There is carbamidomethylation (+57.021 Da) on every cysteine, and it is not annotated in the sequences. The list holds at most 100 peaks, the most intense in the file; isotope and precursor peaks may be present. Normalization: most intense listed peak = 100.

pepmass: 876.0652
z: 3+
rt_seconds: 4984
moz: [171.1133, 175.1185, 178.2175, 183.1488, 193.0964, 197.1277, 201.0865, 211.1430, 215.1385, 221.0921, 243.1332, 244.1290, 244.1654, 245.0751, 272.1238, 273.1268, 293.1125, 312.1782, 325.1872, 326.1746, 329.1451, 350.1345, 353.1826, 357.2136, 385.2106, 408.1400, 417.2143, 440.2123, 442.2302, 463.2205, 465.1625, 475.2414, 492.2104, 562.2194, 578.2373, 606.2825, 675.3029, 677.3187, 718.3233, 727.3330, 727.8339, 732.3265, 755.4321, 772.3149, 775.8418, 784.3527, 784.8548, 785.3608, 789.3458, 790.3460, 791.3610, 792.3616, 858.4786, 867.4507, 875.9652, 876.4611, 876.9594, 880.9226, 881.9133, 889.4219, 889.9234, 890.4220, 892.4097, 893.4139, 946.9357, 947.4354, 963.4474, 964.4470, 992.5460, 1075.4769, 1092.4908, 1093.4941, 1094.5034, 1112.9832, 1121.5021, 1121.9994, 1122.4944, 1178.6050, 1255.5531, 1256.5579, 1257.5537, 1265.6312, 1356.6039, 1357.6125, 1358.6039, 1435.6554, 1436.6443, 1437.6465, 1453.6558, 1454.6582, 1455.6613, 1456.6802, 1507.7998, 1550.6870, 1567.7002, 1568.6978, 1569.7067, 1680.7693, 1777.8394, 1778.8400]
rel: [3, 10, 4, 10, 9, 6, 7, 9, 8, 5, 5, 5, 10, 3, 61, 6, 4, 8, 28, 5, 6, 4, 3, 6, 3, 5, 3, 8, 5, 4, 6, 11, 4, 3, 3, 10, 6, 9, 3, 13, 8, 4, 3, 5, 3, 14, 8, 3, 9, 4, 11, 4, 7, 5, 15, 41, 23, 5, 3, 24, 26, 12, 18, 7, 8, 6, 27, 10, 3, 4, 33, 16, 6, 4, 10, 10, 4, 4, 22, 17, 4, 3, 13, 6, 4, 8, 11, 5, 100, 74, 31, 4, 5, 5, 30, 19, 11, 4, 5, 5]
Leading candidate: AAEIGYEDPINPTYEATNAMYHR (confidence 0.99)
Modified residues: none | Theoretical neutral mass: 2625.1806 Da | Precursor mass error: -2.6 ppm | Matched intensity: 80% | From protein: Proline dehydrogenase 1, mitochondrial (PRODH, O43272) | Protein positions: 454-476 | Precursor neutral mass: 2625.174 Da | Order taken from the database: A1-E3, Y6-E7
Fragment assignments:
- y1+ +R, 175.12
- y2+ +H, 312.18
- y3+ +Y, 475.24
- y4+ +M, 606.28
- y5+ +A, 677.32
- y6+ +N, 791.36
- y7+ +T, 892.41
- y8+ +A, 963.45
- y9+ +E, 1092.49
- y10+ +Y, 1255.55
- y11+ +T, 1356.60
- y12+ +P, 1453.66
- y12++, 727.33
- y13+ +N, 1567.70
- y13++, 784.35
- y14+ +I, 1680.77
- y15+ +P, 1777.84
- y15++, 889.42
- y16++ +D, 946.94
- y19++ +GYE, 1121.50
- b3+ +AAE, 272.12
- b4+ +I, 385.21
- b5+ +G, 442.23
- y12-H2O+, 1435.66
- y12-H2O++, 718.32
- y13-NH3++, 775.84
- y19-NH3++, 1112.98
- a3+, 244.13
- a4+, 357.21
- int IG, 171.11
- int PI-CO, 183.15
- int GY-CO, 193.10
- int AE, 201.09
- int PI, 211.14
- int EI-CO, 215.14
- int GY, 221.09
- int EI, 243.13
- int ED, 245.08
- int YE, 293.11
- int PIN, 325.19
- int GYE, 350.13
- int YED, 408.14
- int DPIN, 440.21
- int EIGY, 463.22
- int GYED, 465.16
- b3+ M+1, 273.13
- y12++ M+1, 727.83
- y13++ M+1, 784.85
- y13++ M+2, 785.36
- y6+ M+1, 792.36
- y15++ M+1, 889.92
- y15++ M+2, 890.42
- y7+ M+1, 893.41
- y16++ M+1, 947.44
- y8+ M+1, 964.45
- y9+ M+1, 1093.49
- y9+ M+2, 1094.50
- y19++ M+1, 1122.00
- y19++ M+2, 1122.49
- y10+ M+1, 1256.56
- y10+ M+2, 1257.55
- y11+ M+1, 1357.61
- y12+ M+1, 1454.66
- y12+ M+2, 1455.66
- y13+ M+1, 1568.70
- y13+ M+2, 1569.71
- y15+ M+1, 1778.84

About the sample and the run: Sample source (organism): Homo sapiens. Sample details: material: retinal pigment epithelium, organelle-enriched fraction; clinical group: early AMD (Minnesota Grading System stage 2). Digestion of the proteins employed trypsin. The instrument in this experiment was Orbitrap Fusion Lumos.